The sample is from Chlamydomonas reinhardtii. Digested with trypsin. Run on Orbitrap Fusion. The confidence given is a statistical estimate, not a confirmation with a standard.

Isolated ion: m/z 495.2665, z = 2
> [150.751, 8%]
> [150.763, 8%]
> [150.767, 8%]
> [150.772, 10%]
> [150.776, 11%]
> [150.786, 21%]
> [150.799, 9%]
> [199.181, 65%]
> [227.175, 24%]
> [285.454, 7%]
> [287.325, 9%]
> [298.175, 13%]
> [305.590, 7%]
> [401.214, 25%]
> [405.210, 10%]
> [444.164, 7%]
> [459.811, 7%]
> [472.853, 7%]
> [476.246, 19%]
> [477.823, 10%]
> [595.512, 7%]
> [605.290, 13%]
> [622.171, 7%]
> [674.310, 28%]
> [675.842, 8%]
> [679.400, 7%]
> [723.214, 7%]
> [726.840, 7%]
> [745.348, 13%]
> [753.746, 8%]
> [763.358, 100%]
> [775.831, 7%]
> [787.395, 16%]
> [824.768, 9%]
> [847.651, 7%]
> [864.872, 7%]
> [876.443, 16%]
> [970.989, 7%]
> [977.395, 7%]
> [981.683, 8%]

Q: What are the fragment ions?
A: 405.210: y4 | 476.246: y5 | 605.290: y6 | 763.358: y8 | 876.443: y9 | 227.175: b2 | 745.348: y8-H2O | 199.181: a2

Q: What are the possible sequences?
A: LLGTEAGNSK, probability 99%

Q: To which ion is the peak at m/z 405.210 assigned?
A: m/z 405.210 represents y4, namely the last 4 residues (GNSK), charge 1+.